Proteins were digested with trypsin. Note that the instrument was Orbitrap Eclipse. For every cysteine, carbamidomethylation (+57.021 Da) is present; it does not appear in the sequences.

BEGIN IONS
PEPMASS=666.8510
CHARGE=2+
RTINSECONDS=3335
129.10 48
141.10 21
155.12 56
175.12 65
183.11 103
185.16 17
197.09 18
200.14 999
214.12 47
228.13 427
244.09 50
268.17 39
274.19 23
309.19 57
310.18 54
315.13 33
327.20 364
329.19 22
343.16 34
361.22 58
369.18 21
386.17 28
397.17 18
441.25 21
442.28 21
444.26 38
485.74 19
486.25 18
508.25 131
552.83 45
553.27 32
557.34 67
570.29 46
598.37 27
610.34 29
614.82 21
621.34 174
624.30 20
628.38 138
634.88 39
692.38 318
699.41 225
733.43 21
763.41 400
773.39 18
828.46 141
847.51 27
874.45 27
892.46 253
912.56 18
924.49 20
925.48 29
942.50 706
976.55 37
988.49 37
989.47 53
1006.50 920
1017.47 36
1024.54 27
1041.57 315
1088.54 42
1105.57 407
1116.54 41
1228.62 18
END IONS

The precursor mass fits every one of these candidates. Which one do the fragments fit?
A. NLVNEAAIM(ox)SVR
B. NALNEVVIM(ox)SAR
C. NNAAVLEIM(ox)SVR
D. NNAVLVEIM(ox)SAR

Best fit: A

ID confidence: very high
Fragment assignments: y1 (175.12), a2 (200.14), internal VN (214.12), b2 (228.13), internal NE (244.09), y2 (274.19), b3-18 (309.19), b3-17 (310.18), internal NEA (315.13), b3 (327.20), internal VNE (343.16), y3 (361.22), internal NEAA (386.17), b4 (441.25), y4-64 (444.26), y4 (508.25), b5-17 (553.27), y5-64 (557.34), b5 (570.29), y5 (621.34), b6-17 (624.30), y6-64 (628.38), y6 (692.38), y7-64 (699.41), y7 (763.41), y8-64 (828.46), y8-18 (874.45), y8 (892.46), y9-64 (942.50), y9-18 (988.49), y9-17 (989.47), y9 (1006.50), y10-64 (1041.57), y10-17 (1088.54), y10 (1105.57)